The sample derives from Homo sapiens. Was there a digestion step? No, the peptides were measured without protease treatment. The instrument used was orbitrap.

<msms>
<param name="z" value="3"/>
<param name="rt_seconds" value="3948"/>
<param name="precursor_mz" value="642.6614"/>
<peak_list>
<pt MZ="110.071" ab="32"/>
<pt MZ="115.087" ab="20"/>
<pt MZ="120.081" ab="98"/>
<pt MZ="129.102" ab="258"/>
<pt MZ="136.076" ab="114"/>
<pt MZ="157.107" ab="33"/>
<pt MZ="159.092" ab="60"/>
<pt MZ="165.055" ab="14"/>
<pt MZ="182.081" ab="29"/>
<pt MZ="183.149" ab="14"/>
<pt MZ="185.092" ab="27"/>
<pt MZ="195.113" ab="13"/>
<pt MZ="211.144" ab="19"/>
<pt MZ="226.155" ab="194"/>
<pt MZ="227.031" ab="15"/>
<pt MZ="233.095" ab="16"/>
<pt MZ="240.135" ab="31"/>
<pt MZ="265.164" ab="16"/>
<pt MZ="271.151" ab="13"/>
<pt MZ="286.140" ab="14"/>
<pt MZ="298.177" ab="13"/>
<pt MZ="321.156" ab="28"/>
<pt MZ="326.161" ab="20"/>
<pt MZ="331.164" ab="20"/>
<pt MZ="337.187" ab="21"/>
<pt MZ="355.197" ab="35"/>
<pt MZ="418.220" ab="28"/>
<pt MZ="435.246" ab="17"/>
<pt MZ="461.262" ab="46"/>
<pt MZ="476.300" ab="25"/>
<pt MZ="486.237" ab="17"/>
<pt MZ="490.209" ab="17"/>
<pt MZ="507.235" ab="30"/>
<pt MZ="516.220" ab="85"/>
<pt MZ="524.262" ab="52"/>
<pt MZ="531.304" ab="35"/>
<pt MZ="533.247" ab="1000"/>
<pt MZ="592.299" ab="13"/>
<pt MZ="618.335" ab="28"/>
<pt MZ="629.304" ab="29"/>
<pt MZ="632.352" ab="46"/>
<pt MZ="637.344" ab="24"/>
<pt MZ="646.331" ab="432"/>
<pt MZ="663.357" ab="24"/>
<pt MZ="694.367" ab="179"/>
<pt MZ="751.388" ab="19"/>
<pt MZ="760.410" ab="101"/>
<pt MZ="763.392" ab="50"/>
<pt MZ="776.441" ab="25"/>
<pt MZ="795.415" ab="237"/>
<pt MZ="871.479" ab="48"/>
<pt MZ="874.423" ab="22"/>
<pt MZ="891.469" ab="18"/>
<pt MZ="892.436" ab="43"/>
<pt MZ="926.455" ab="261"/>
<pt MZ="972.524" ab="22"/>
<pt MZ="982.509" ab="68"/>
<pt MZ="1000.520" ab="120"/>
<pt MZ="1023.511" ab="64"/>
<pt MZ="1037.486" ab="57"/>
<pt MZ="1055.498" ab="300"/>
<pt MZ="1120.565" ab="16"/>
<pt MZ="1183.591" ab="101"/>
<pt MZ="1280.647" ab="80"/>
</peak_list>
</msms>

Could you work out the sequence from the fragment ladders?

Precursor neutral mass is 1924.962 Da (m/z 642.6614, charge state 3+).

The y ions, taken from the C-terminus, build up from water plus a proton (19.018):
y1 182.081: +163.063 = Y
y3 524.262: +342.181 = tentatively R + W, order unknown
y4 637.344: +113.082 = L/I
y5 694.367: +57.023 = G
y6 795.415: +101.048 = T
y7 926.455: +131.040 = M
y8 1055.498: +129.043 = E
y9 1183.591: +128.093 = K
y10 1280.647: +97.056 = P
Taking the last y ion from MH+ leaves 645.32 = an open gap

Reading the b ions from the N-terminus, with a proton (1.007) as the start:
b2 271.151: +270.144 = tentatively N + R, order unknown
b3 418.220: +147.069 = F
b4 533.247: +115.027 = D
b5 646.331: +113.084 = L/I
b7 871.479: +225.148 = tentatively K + P, order unknown
b8 1000.520: +129.041 = E

Putting the steps together: <270.144>FDLPKEMTGL<342.181>Y. This is not a full sequence. Mass does not tell L from I, so L stands for either.

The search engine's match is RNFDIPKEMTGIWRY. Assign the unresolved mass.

270.144: RN, 270.144 by calculation
342.181: WR, 342.180 by calculation
Whole peptide: calculated 1924.962 Da, measured 1924.962.

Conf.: 0.99
Peak annotations: F immonium = 120.081, Y immonium = 136.076, W immonium = 159.092, y1 = 182.081, int IP-CO = 183.149, int IP = 211.144, int PK = 226.155, int MT = 233.095, b2 = 271.151, y2-NH3 = 321.156, int PKE-H2O = 337.187, int PKE = 355.197, b3 = 418.220, int PKEM = 486.237, y3-NH3 = 507.235, b4-NH3 = 516.220, y3 = 524.262, b4 = 533.247, y9^2 = 592.299, a5 = 618.335, b5-NH3 = 629.304, y4 = 637.344, b5 = 646.331, y5 = 694.367, y6 = 795.415, b7 = 871.479, y7 = 926.455, a8 = 972.524, b8-H2O = 982.509, b8 = 1000.520, y8-H2O = 1037.486, y8 = 1055.498, y9 = 1183.591, y10 = 1280.647